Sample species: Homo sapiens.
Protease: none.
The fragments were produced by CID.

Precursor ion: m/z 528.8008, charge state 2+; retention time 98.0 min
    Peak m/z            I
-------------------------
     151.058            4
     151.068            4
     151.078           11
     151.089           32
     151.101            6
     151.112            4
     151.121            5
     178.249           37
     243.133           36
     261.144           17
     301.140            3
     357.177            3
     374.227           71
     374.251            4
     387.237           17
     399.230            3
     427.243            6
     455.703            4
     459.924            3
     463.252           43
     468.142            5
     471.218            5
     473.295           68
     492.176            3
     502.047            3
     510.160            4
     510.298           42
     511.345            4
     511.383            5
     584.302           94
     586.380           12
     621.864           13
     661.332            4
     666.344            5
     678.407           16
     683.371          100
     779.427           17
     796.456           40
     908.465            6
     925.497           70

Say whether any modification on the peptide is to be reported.
No modifications to list.

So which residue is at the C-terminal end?
Leucine or isoleucine, written L/I.

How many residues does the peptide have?
It has 9 residues.

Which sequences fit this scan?
* NELNIVLEL (0.99)

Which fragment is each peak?
y2-H2O+: 243.13
y2+: 261.14
b3+: 357.18
y3+: 374.23
b4+: 471.22
y4+: 473.30
b5+: 584.30
y5+: 586.38
b6-NH3+: 666.34
b6+: 683.37
b7-NH3+: 779.43
b7+: 796.46
b8-NH3+: 908.47
b8+: 925.50

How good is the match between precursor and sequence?
Calculation gives m/z 528.8004, hence an error of +0.7 ppm.

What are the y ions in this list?
y2, y3, y4 and y5.